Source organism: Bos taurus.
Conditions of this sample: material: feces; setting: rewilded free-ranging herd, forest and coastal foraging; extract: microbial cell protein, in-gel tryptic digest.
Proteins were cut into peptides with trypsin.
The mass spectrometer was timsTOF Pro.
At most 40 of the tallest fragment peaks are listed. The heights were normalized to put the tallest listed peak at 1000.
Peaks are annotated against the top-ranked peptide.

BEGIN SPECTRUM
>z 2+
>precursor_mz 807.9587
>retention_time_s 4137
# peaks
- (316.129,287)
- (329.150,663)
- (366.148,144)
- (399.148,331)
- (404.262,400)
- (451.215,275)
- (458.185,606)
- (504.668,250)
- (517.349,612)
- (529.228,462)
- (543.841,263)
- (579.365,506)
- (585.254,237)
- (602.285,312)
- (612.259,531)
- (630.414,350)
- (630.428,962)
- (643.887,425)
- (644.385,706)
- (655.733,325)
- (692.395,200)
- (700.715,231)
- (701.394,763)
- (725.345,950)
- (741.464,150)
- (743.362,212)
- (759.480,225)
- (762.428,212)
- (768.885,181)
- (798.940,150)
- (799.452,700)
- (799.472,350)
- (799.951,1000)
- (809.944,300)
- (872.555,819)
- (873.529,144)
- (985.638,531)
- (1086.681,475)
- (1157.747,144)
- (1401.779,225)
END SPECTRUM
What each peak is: {"b3": 329.150, "y3": 404.262, "b4": 458.185, "y4": 517.349, "b5": 529.228, "y9++": 543.841, "y10++": 579.365, "b6-H2O": 612.259, "y5": 630.428, "y11++": 643.887, "y12-H2O++": 692.395, "y12++": 701.394, "b7-H2O": 725.345, "y6-H2O": 741.464, "b7": 743.362, "y6": 759.480, "prec-H2O++": 798.940, "prec-NH3++": 799.452, "prec-NH3++ iso1": 799.951, "y7": 872.555, "y8": 985.638, "y9": 1086.681, "y10": 1157.747, "y12": 1401.779}
Top hit: [+57.0215]-GVDEATIIEILTKR
Estimated probability: 75%
Other contenders: none
Observed mass: 1613.903 Da